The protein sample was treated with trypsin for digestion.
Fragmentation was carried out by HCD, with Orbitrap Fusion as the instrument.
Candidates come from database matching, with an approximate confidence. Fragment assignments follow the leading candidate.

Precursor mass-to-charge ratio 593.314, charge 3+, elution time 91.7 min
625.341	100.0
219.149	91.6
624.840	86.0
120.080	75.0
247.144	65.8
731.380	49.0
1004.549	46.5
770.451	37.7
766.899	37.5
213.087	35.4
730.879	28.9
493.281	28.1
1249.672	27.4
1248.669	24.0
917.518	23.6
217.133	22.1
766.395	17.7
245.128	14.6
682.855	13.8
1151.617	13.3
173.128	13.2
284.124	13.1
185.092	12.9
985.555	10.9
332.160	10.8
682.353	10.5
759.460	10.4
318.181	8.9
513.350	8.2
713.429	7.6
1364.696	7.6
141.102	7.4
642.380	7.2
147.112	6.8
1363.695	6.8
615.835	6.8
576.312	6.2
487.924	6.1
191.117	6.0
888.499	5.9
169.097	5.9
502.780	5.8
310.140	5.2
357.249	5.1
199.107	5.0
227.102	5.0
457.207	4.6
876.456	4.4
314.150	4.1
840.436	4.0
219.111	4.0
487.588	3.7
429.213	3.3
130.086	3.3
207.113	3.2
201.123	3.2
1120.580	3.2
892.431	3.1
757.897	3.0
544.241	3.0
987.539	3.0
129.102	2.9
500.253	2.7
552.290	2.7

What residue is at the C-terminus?
K, that is, lysine.

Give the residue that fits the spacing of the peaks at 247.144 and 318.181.
Gap 71.037: alanine (A), residue mass 71.037.

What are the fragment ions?
120.08: imm. F; 129.10: y_1-H2O; 130.09: y_1-NH3; 141.10: AP-CO internal; 147.11: y_1; 169.10: AP internal; 185.09: PD-CO internal; 191.12: FA-CO internal; 213.09: PD internal; 217.13: PF-CO internal; 219.11: FA internal; 219.15: a_2; 245.13: PF internal; 247.14: b_2; 284.12: APD internal; 310.14: PDP internal; 314.15: PFS-H2O internal; 318.18: b_3; 332.16: PFS internal; 357.25: y_3; 457.21: PDPF internal; 487.59: y_13+++; 487.92: y_13+++ 13C; 502.78: y_9++; 513.35: y_4; 544.24: PDPFS internal; 576.31: y_10++; 615.84: y_11-H2O++; 624.84: y_11++; 625.34: y_11++ 13C; 682.35: y_12++; 682.86: y_12++ 13C; 713.43: y_6; 730.88: y_13++; 731.38: y_13++ 13C; 766.40: y_14++; 770.45: y_7; 917.52: y_8; 1004.55: y_9; 1151.62: y_10; 1248.67: y_11; 1249.67: y_11 13C; 1363.70: y_12; 1364.70: y_12 13C

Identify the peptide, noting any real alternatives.
VFAPDPFSFGAERPIK (prob. 99%)